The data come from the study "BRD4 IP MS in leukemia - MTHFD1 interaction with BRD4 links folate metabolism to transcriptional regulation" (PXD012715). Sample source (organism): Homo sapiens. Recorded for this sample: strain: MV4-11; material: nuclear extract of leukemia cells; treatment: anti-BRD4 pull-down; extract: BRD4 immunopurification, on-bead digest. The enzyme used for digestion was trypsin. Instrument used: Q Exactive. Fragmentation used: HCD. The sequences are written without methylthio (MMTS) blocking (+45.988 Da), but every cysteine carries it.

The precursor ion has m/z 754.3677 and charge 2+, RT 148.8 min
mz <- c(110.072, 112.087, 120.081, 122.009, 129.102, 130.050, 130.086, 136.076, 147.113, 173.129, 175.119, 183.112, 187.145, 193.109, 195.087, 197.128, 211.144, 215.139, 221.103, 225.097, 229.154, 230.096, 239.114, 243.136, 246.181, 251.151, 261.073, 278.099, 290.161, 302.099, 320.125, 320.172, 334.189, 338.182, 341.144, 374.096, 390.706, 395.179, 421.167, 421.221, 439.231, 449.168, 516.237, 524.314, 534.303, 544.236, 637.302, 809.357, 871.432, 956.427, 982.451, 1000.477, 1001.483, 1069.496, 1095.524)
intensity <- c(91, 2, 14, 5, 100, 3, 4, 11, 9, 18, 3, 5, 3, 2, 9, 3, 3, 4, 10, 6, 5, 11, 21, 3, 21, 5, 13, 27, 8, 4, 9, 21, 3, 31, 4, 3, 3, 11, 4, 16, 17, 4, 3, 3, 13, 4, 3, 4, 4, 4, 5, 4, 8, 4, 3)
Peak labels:
y2 246.181
y3 395.179
y5 637.302
y7 809.357
y8 956.427
y9 1069.496
b3 338.182
b4 439.231
b8 871.432
b9 1000.477
y2-NH3 229.154
b2-H2O 183.112
b3-H2O 320.172
b4-H2O 421.221
b5-H2O 534.303
a2 173.129
internal-TL-CO 187.145
internal-TL-H2O 197.128
internal-TL 215.139
internal-HT-H2O 221.103
internal-HT 239.114
internal-EL 243.136
internal-LH 251.151
internal-CK 278.099
internal-GDE 302.099
internal-FGD 320.125
internal-FGDE 449.168
imm. H 110.072
imm. F 120.081
Best candidate: SLHTLFGDELCKV
Probability correct: 0.99
Alternative assignments: none
Formula: C66H106N16O20S2
Precursor error: -0.1 ppm
Bonds covered: 8 of 12
Neutral mass: 1506.721 Da
Residues whose order the peaks leave open: S1-H3, G7-D8, K12-V13